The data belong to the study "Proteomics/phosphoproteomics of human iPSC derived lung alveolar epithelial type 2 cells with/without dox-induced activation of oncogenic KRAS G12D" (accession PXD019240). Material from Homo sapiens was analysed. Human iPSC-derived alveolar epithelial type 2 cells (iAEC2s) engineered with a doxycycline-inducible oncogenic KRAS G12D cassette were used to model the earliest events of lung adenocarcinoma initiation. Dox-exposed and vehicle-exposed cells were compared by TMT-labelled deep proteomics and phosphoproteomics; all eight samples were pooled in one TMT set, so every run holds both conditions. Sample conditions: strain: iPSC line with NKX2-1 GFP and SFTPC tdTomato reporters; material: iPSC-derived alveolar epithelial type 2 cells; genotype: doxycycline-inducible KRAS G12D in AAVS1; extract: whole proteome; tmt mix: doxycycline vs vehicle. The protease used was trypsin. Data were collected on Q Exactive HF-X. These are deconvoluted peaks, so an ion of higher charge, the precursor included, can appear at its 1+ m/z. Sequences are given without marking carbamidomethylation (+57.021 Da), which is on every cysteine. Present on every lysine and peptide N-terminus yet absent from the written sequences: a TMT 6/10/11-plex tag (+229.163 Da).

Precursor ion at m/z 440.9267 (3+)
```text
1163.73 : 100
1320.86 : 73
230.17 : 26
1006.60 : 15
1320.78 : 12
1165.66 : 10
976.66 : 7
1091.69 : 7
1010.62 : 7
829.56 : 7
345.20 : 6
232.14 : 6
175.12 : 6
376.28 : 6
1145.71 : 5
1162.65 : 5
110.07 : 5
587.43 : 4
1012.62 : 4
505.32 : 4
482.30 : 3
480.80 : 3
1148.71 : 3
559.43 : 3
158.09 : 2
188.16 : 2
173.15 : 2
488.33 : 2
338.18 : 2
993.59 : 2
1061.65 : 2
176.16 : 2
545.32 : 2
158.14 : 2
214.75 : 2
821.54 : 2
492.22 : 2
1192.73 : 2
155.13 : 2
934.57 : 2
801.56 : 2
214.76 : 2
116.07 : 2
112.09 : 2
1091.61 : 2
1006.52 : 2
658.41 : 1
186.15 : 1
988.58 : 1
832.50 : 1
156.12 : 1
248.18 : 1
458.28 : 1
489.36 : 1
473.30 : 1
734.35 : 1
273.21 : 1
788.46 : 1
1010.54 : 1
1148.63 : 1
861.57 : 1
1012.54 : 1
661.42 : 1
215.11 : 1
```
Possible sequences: {"KLEMEGR": "90%"}
Mods: only the fixed ones
Formula: C51[13C]8H103N13[15N]2O16S
Calculated monoisotopic mass: 1319.7637 Da
Mass error: -4.1 ppm
Intensity explained: 20%
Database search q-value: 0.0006
Precursor neutral mass: 1319.758 Da
Annotated peaks:
```text
1163.73 : 100 [unknown]
1320.86 : 73 [unknown]
230.17 : 26 [intact tag]
1006.60 : 15 [unknown]
1320.78 : 12 [prec]
1165.66 : 10 [unknown]
976.66 : 7 [unknown]
1091.69 : 7 [unknown]
1010.62 : 7 [unknown]
829.56 : 7 [b(3)]
345.20 : 6 [unknown]
232.14 : 6 [y(2)]
175.12 : 6 [y(1)]
376.28 : 6 [unknown]
1145.71 : 5 [unknown]
1162.65 : 5 [unknown]
110.07 : 5 [unknown]
587.43 : 4 [b(1)]
1012.62 : 4 [unknown]
505.32 : 4 [unknown]
482.30 : 3 [unknown]
480.80 : 3 [b(4) 2+]
1148.71 : 3 [unknown]
559.43 : 3 [a(1)]
158.09 : 2 [y(1)-NH3]
188.16 : 2 [unknown]
173.15 : 2 [unknown]
488.33 : 2 [unknown]
338.18 : 2 [unknown]
993.59 : 2 [unknown]
1061.65 : 2 [unknown]
176.16 : 2 [unknown]
545.32 : 2 [b(5) 2+]
158.14 : 2 [unknown]
214.75 : 2 [unknown]
821.54 : 2 [unknown]
492.22 : 2 [y(4)]
1192.73 : 2 [unknown]
155.13 : 2 [unknown]
934.57 : 2 [unknown]
801.56 : 2 [a(3)]
214.76 : 2 [unknown]
116.07 : 2 [unknown]
112.09 : 2 [imm R-NH3]
1091.61 : 2 [unknown]
1006.52 : 2 [unknown]
658.41 : 1 [unknown]
186.15 : 1 [unknown]
988.58 : 1 [unknown]
832.50 : 1 [unknown]
156.12 : 1 [unknown]
248.18 : 1 [unknown]
458.28 : 1 [unknown]
489.36 : 1 [unknown]
473.30 : 1 [unknown]
734.35 : 1 [y(6)]
273.21 : 1 [unknown]
788.46 : 1 [unknown]
1010.54 : 1 [unknown]
1148.63 : 1 [unknown]
861.57 : 1 [unknown]
1012.54 : 1 [unknown]
661.42 : 1 [unknown]
215.11 : 1 [y(2)-NH3]
```